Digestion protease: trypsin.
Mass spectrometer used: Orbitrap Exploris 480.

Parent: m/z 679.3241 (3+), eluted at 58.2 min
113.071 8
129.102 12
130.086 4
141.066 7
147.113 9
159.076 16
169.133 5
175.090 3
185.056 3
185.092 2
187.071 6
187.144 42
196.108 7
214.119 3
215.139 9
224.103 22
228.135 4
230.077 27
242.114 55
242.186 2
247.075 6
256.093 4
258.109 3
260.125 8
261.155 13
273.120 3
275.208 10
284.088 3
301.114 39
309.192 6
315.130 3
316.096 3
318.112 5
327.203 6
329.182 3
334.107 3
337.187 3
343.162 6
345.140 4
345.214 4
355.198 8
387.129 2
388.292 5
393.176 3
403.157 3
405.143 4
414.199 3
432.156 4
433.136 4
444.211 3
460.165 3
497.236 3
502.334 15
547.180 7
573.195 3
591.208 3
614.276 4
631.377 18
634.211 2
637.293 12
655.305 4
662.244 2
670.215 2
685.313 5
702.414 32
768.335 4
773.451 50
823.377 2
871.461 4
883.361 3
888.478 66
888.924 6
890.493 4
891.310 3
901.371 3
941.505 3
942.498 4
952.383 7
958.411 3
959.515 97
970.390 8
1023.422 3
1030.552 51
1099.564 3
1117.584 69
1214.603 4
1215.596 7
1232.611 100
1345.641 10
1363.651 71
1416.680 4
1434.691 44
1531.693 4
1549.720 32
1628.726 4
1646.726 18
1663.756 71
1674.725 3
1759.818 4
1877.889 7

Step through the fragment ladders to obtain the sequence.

For the precursor at m/z 679.3241 in charge state 3+, the neutral mass is 2034.950 Da.

y ladder, read from the C-terminal end, beginning with water plus a proton (19.018):
y1 147.113: +128.095 = K
y2 275.208: +128.095 = K
y3 388.292: +113.084 = L/I
y4 502.334: +114.042 = N
y5 631.377: +129.043 = E
y6 702.414: +71.037 = A
y7 773.451: +71.037 = A
y8 888.478: +115.027 = D
y9 959.515: +71.037 = A
y10 1030.552: +71.037 = A
y11 1117.584: +87.032 = S
y12 1232.611: +115.027 = D
y13 1363.651: +131.040 = M
y14 1434.691: +71.040 = A
y15 1549.720: +115.029 = D
y16 1663.756: +114.036 = N
y18 1877.889: +214.133 = a gap that may be L/I + T (this step gives no order)
From: last y ion; to: whole peptide (MH+); difference: 158.07 = a gap that may be A + S, or G + T (this step gives no order)

b series (read from the N-terminus; start 1.007, a proton):
b2 159.076: +158.069 = a gap that may be A + S, or G + T (this step gives no order)
b3 260.125: +101.049 = T

Across the two ladders, b 260.125 to the complement of y 1663.756: 113.08 = L/I

These steps get as far as <gap 158.069>TLNDAMDSAADAAENLKK, leaving the gaps open. Each L may be isoleucine.

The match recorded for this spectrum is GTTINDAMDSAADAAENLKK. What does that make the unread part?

158.069 Da is GT, whose residues add up to 158.069.
The peptide's calculated mass is 2034.953 Da.

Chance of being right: 0.99
Explained peaks: 129.102 y1-H2O | 130.086 y1-NH3 | 141.066 b2-H2O | 147.113 y1 | 159.076 b2 | 187.071 int. DA | 187.144 int. TI-CO | 215.139 int. TI | 228.135 int. IN | 230.077 int. ND | 242.114 b3-H2O | 242.186 int. LK | 247.075 int. MD | 258.109 int. AAD | 260.125 b3 | 275.208 y2 | 301.114 int. NDA | 315.130 int. AEN | 316.096 int. MDS-H2O | 318.112 int. DAM | 329.182 int. TIN | 334.107 int. MDS | 343.162 int. IND | 345.140 int. DSAA | 355.198 b4-H2O | 388.292 y3 | 405.143 int. AMDS | 414.199 int. INDA | 432.156 int. NDAM | 433.136 int. DAMD | 444.211 int. TIND | 502.334 y4 | 631.377 y5 | 655.305 b7-H2O | 702.414 y6 | 773.451 y7 | 823.377 y16-H2O²⁺ | 888.478 y8 | 888.924 y17²⁺ | 901.371 b9-H2O | 941.505 y9-H2O | 959.515 y9 | 1030.552 y10 | 1099.564 y11-H2O | 1117.584 y11 | 1214.603 y12-H2O | 1232.611 y12 | 1345.641 y13-H2O | 1363.651 y13 | 1416.680 y14-H2O | 1434.691 y14 | 1531.693 y15-H2O | 1549.720 y15 | 1646.726 y16-NH3 | 1663.756 y16 | 1759.818 y17-NH3 | 1877.889 y18